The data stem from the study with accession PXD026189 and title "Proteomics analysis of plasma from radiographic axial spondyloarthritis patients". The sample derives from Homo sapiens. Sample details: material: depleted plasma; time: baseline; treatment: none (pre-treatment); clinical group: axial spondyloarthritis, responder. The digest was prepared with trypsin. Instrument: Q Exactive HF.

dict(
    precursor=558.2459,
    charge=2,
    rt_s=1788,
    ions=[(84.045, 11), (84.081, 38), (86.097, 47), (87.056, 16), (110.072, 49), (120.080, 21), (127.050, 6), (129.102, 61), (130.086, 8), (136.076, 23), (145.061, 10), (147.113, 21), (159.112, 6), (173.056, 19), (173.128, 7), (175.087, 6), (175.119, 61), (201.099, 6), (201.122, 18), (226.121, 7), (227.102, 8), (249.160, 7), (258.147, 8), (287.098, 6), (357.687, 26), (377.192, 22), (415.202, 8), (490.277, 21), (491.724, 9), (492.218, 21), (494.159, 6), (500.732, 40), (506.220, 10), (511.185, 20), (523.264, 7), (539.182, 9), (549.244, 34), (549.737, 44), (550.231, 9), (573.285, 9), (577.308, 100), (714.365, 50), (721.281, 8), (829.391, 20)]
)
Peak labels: {"175.119": "y1 +R", "377.192": "y2 +W[Oxidation]", "490.277": "y3 +L", "577.308": "y4 +S", "714.365": "y5 +H", "357.687": "y5(2+)", "829.391": "y6 +D", "415.202": "y6(2+)", "500.732": "y8(2+) +GN", "173.056": "b2 +DG", "287.098": "b3 +N", "539.182": "b5 +DH", "491.724": "y8-H2O(2+)", "492.218": "y8-NH3(2+)", "721.281": "b7-H2O", "145.061": "a2", "511.185": "a5", "549.244": "p-H2O(2+)", "549.737": "p-NH3(2+)", "173.128": "int SL-CO", "201.122": "int SL", "86.097": "imm L/I", "87.056": "imm N", "110.072": "imm H"}
Hits: {"DGNDHSLW[Oxidation]R": 0.90}
Formula: C46H66N16O17; Calculated monoisotopic mass: 1114.4792 Da; Error: -1.7 ppm; Intensity explained: 70%; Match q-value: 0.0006; Species: Homo sapiens